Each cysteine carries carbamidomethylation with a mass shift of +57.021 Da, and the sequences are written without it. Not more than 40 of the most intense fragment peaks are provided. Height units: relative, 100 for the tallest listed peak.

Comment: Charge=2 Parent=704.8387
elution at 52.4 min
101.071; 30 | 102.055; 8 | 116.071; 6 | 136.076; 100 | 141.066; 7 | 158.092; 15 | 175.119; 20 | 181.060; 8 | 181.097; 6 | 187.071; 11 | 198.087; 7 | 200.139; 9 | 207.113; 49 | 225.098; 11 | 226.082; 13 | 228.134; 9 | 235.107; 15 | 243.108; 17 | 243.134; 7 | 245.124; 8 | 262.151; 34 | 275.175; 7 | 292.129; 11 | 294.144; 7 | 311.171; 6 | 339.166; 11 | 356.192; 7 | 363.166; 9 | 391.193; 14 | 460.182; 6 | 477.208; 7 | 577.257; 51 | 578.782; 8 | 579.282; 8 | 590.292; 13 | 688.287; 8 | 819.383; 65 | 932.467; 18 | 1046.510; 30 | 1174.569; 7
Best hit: AYQNLLEGEESR
Conf.: 99%
Modifications: none
Chemical formula: C59H93N17O23
Calculated mass: 1407.6630 Da
Bonds covered: 8 of 11
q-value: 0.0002
Protein's organism: Brugia malayi
Precursor neutral mass: 1407.663 Da
What each peak is: 101.071 = imm. Q | 102.055 = imm. E | 136.076 = imm. Y | 158.092 = y(1)-NH3 | 175.119 = y(1) | 187.071 = int(EG) | 200.139 = int(NL-CO) | 207.113 = a(2) | 228.134 = int(NL) | 235.107 = b(2) | 243.108 = int(QN) | 243.134 = int(LE) | 245.124 = y(2)-NH3 | 262.151 = y(2) | 292.129 = int(YQ) | 356.192 = int(QNL) | 363.166 = b(3) | 391.193 = y(3) | 460.182 = b(4)-NH3 | 477.208 = b(4) | 577.257 = y(5) | 578.782 = y(10)-H2O²⁺ | 579.282 = y(10)-H2O²⁺ M+1 | 590.292 = b(5) | 688.287 = y(6)-H2O | 819.383 = y(7) | 932.467 = y(8) | 1046.510 = y(9) | 1174.569 = y(10)

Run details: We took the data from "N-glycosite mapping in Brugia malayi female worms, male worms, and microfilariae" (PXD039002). The sample was prepared from Brugia malayi. The sample: material: microfilariae; time: microfilariae; treatment: PNGase F deglycosylation in 18O water; extract: total tryptic peptides (no enrichment). Digest: trypsin. Recorded with HCD fragmentation (instrument: Q Exactive).